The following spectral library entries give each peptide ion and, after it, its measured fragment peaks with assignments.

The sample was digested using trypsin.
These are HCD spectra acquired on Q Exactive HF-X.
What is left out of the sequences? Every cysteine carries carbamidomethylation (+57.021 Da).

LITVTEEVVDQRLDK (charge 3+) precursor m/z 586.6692
102.057[9] <immonium E>
104.055[19]
120.083[29]
129.105[20] <y1-H2O>
147.115[13] <y1>
157.134[7]
173.131[33]
175.121[9]
185.131[9]
187.146[15]
199.183[100] <a2>
201.126[25]
215.142[11]
227.179[33] <b2>
231.101[10]
232.143[12]
300.928[31]
309.185[70]
331.212[12]
360.145[8] <internal-TEE>
401.294[8]
419.217[11]
430.284[18]
616.349[43]
656.320[10]
657.337[8] <y11-H2O++>
659.397[23] <y5>
666.351[30] <y11++>
715.887[9] <y12++>
727.380[9]
745.398[25]
757.405[8] <y13-H2O++>
766.413[64] <y13++>
769.400[8]
774.423[15] <y6>
873.479[15] <y7>
883.454[20]
972.555[10] <y8>
990.484[9]
1331.705[9] <y11>
Probability correct: 99%